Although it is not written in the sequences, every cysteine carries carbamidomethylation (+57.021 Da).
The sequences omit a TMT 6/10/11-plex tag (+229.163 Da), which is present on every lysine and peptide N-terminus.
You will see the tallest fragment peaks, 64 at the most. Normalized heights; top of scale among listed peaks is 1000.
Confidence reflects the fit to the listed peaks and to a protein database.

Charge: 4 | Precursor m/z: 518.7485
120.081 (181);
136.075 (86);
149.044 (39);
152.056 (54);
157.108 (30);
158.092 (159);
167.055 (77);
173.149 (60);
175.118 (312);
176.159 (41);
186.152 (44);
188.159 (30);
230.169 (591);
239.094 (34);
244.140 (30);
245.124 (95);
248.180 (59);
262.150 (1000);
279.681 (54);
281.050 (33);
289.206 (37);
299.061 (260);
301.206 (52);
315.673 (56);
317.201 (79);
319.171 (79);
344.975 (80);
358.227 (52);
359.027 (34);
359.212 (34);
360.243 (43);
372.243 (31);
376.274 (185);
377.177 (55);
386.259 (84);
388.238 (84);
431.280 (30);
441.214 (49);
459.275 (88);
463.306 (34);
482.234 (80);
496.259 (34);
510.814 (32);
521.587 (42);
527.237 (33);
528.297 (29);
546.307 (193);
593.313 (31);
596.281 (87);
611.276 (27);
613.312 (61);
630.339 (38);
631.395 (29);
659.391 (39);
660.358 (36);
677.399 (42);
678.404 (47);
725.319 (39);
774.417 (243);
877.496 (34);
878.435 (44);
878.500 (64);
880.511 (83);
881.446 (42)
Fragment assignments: imm F = 120.081, imm Y = 136.075, y1-H2O = 157.108, y1-NH3 = 158.092, y1 = 175.118, intact tag = 230.169, y2-H2O = 244.140, y2-NH3 = 245.124, y2 = 262.150, b3²⁺ = 315.673, y3 = 319.171, b1 = 359.212, y7²⁺ = 441.214, y4 = 482.234, y9²⁺ = 527.237, b9²⁺ = 596.281, y5 = 611.276, b3-NH3 = 613.312, b3 = 630.339, y6 = 725.319
Shortlist:
#1 ERDQGGFGDRNEYGSR (confidence 0.99)
Mods: only the fixed ones
Calculated mass: 2070.9670 Da
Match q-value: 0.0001
Protein: Far upstream element-binding protein 2 (Khsrp, Q3U0V1)
Position in protein: 306-321
Neutral mass: 2070.965 Da
Order taken from the database: R2-D3, Q4-F7, G8-D9

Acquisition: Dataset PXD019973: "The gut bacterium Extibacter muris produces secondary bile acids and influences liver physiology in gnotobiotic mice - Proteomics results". The biological material was derived from Mus musculus. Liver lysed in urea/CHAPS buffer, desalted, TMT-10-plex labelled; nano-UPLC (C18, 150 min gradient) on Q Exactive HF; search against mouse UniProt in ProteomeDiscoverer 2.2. Sample details: material: liver. The digesting enzyme was trypsin. Source instrument: Q Exactive HF.